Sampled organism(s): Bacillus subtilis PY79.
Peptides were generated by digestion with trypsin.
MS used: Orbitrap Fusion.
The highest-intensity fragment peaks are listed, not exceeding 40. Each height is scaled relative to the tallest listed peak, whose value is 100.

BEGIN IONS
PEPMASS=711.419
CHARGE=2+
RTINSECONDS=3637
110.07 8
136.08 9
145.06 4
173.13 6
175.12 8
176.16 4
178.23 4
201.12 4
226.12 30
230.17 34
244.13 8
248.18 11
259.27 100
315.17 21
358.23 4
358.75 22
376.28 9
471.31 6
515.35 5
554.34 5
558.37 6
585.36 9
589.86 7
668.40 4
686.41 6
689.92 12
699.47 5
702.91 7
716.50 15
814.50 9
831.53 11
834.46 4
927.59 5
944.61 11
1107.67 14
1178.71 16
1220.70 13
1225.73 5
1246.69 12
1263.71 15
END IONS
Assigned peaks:
175.12: y(1)
831.53: y(5)
944.61: y(6)
1107.67: y(7)
554.34: y(7)(2+)
201.12: b(2)
315.17: b(3)
515.35: y(2)-NH3
814.50: y(5)-NH3
927.59: y(6)-NH3
173.13: a(2)
702.91: precursor-NH3(2+)
136.08: imm. Y
230.17: cleaved tag
Proposed sequence: TVNYIGELK(tmt)R
Estimated confidence: confident
Elemental formula: C61[13C]4H109N16[15N]O18
Share of listed intensity explained: 30%
Backbone bonds with an ion: 5 of 9
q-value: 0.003
Protein: Signal peptidase I T (sipT, P71013)
Precursor neutral mass: 1420.823 Da